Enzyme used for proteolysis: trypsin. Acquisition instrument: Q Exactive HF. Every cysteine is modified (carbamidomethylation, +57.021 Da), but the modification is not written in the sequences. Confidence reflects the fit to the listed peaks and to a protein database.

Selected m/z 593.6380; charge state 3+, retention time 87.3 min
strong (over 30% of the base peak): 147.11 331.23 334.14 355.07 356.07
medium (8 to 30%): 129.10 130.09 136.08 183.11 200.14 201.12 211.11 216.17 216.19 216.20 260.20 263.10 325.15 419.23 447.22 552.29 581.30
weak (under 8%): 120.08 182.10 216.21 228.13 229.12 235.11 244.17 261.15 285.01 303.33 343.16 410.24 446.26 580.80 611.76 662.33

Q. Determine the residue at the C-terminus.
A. The residue is lysine (K).

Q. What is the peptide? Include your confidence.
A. EVNLYGPM[Oxidation]KLEDINK (confidence 0.99)

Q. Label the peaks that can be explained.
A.
147.11: y1
325.15: b3-H2O
129.10: y1-H2O
201.12: a2
136.08: imm Y
581.30: b10++
130.09: y1-NH3
552.29: y9++
211.11: b2-H2O
580.80: y10++
662.33: y11++
343.16: b3
261.15: y2
229.12: b2

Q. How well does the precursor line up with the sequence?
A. m/z (calc) = 593.6380; error = +0.1 ppm.